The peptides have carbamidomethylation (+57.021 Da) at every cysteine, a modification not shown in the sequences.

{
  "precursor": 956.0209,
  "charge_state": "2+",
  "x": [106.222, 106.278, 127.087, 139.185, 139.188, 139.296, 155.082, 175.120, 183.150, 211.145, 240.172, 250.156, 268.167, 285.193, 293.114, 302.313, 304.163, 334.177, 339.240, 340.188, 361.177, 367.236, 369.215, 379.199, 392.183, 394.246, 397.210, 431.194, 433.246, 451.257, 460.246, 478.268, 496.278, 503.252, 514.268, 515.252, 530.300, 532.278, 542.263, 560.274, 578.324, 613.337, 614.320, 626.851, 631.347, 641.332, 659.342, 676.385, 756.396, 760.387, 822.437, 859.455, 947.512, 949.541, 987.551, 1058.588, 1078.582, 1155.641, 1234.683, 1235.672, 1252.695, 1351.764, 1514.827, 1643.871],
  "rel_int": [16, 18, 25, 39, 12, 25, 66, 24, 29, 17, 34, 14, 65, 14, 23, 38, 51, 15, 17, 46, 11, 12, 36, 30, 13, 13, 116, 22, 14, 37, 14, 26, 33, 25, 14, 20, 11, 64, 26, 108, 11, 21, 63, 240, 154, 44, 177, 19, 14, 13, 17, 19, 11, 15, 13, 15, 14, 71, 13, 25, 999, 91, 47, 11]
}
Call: GPLEYVPPAKVEVVEER, probability 0.99
Theoretical neutral mass: 1910.0149 Da | Precursor error: +6.4 ppm | Intensity explained: 88% | Backbone bonds with an ion: 14 of 16 | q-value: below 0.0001 | Protein: Major vault protein (MVP, Q3SYU9) | Protein positions: 361-377 | Organism: Bos taurus
Matched peaks: y1 at 175.120 | y2 at 304.163 | y4 at 532.278 | y5 at 631.347 | y6 at 760.387 | y7 at 859.455 | y8 at 987.551 | y9 at 1058.588 | y10 at 1155.641 | y10²⁺ at 578.324 | y11 at 1252.695 | y11²⁺ at 626.851 | y12 at 1351.764 | y12²⁺ at 676.385 | y13 at 1514.827 | y14 at 1643.871 | y14²⁺ at 822.437 | b2 at 155.082 | b3 at 268.167 | b4 at 397.210 | b5 at 560.274 | b6 at 659.342 | b7 at 756.396 | y4-H2O at 514.268 | y4-NH3 at 515.252 | y5-H2O at 613.337 | y5-NH3 at 614.320 | y11-H2O at 1234.683 | y11-NH3 at 1235.672 | b3-H2O at 250.156 | b4-H2O at 379.199 | b5-H2O at 542.263 | b6-H2O at 641.332 | a2 at 127.087 | a3 at 240.172 | a4 at 369.215 | precursor-NH3²⁺ at 947.512 | internal PL-CO at 183.150 | internal PL at 211.145 | internal EY at 293.114 | internal PLE at 340.188 | internal EYV at 392.183 | internal PPAK at 394.246 | internal PLEY at 503.252

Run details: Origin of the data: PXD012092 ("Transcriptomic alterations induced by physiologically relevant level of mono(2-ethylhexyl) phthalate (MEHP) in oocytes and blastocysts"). The sample comes from Bos taurus. Conditions of this sample: material: in vitro matured oocytes (pool of 200). Proteins were cut into peptides with trypsin. Run on Q Exactive.